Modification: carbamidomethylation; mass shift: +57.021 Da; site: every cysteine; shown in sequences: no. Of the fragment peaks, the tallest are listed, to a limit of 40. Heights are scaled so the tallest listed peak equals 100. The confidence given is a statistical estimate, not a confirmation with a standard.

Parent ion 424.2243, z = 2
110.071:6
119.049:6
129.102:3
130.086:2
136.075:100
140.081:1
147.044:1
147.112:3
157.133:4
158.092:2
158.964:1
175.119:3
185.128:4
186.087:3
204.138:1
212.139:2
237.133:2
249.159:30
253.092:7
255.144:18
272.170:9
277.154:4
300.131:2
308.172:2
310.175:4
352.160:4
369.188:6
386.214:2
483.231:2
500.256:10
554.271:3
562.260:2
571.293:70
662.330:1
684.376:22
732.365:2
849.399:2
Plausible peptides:
1) YLANNPR (confidence 99%)
Elemental formula: C37H58N12O11
Mass error: -0.9 ppm
Protein: Benzoyl-CoA reductase, subunit C (HMPREF9195_01437, A0AA87NRR8)
Neutral mass: 846.434 Da
Order not fixed by the main ion series: none
Peak identities: 136.075 [imm(Y)] | 571.293 [y5] | 249.159 [a2] | 684.376 [y6] | 255.144 [y2-NH3] | 500.256 [y4] | 272.170 [y2] | 369.188 [y3-NH3] | 157.133 [int. LA-CO] | 277.154 [b2] | 185.128 [int. LA] | 554.271 [y5-NH3] | 175.119 [y1] | 186.087 [int. AN] | 483.231 [y4-NH3] | 158.092 [y1-NH3] | 386.214 [y3] | 300.131 [int. ANN]

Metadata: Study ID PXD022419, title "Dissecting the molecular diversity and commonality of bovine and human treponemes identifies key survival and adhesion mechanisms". Protease for the digest: trypsin. The instrument used was Q Exactive.